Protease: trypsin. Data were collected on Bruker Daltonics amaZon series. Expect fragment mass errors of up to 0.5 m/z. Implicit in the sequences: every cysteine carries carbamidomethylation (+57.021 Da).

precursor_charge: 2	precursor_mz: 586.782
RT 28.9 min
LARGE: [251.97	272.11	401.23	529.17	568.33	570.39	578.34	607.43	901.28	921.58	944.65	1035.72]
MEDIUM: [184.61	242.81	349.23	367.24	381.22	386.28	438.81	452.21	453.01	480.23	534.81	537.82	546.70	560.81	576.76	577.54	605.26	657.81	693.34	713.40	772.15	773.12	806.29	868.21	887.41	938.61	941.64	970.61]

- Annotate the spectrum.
  272.11: y2 +PR
401.23: y3 +E
693.34: y5 +YE
806.29: y6 +I
921.58: y7 +D
1035.72: y8 +N
251.97: b2 +HN
367.24: b3 +D
480.23: b4 +I
772.15: b6 +YE
901.28: b7 +E
349.23: b3-H2O
452.21: a4 or y7-H2O++

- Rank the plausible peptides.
  HNDIYEEPR (0.99)

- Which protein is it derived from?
  Heterodisulfide reductase, subunit B (bamD, A0A975BSJ4), residues 285 to 293.

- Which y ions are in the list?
  y2, y3, y5, y6, y7 and y8.

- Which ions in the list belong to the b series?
  b2, b3, b4, b6 and b7.

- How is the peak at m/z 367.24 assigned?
  m/z 367.24 represents b3, namely the first 3 residues (HND), charge 1+.